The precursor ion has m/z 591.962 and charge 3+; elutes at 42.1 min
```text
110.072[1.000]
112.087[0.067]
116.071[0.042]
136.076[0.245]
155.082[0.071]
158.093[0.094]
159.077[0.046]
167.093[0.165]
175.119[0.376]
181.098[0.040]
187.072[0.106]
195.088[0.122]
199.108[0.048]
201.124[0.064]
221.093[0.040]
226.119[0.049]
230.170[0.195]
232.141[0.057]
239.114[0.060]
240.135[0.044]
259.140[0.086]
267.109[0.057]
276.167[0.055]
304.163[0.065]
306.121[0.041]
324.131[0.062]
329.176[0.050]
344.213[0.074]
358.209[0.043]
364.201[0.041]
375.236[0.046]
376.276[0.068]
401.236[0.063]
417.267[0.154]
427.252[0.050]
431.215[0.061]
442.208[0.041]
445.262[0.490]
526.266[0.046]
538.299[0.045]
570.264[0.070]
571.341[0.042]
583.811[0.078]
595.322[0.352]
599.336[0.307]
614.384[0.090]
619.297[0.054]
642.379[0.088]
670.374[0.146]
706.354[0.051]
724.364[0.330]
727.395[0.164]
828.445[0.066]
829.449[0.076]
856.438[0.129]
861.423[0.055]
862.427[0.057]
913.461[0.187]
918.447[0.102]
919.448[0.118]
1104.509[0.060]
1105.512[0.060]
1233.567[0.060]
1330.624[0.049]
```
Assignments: immonium H = 110.072; immonium R-NH3 = 112.087; immonium Y = 136.076; int PG = 155.082; y1-NH3 = 158.093; int GT = 159.077; int GH-CO = 167.093; y1 = 175.119; int TP-H2O = 181.098; int GE = 187.072; int GH = 195.088; int TP = 199.108; int VT = 201.124; int GY = 221.093; int PGA = 226.119; whole tag = 230.170; int HE-CO = 239.114; y2-NH3 = 259.140; int HE = 267.109; y2 = 276.167; int EGH-H2O = 306.121; int EGH = 324.131; b2 = 344.213; y3-NH3 = 358.209; y3 = 375.236; a3 = 417.267; b3-H2O = 427.252; y7++ = 431.215; b3 = 445.262; y4 = 538.299; a5 = 571.341; y5 = 595.322; b5 = 599.336; a6 = 642.379; b6 = 670.374; y6-H2O = 706.354; y6 = 724.364; b7 = 727.395; a8 = 828.445; b8 = 856.438; y7 = 861.423; y7 isotope = 862.427; b9 = 913.461; y8 = 918.447; y8 isotope = 919.448; y10 = 1104.509; y10 isotope = 1105.512
Rank 1: (+229.16)-GGTPGAGEGHEGYVTR
P(correct): 0.99
Mods: a TMT 6/10/11-plex tag on the N-terminus; Calculated monoisotopic mass: 1772.8645 Da; Explained intensity: 87%; Cleavages seen: 13 of 15; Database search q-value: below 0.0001; Precursor neutral mass: 1772.864 Da

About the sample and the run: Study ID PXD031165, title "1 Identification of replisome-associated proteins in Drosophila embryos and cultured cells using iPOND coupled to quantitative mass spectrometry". Sample organism: Drosophila melanogaster. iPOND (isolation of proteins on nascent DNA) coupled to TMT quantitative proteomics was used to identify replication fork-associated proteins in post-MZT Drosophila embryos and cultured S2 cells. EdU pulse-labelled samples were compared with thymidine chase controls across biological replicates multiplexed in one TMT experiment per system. Conditions of this sample: extract: iPOND streptavidin pull-down of EdU-labelled nascent chromatin; multiplexed conditions: EdU pulse and thymidine chase replicates. Proteins were cut into peptides with trypsin. The experiment used HCD for fragmentation.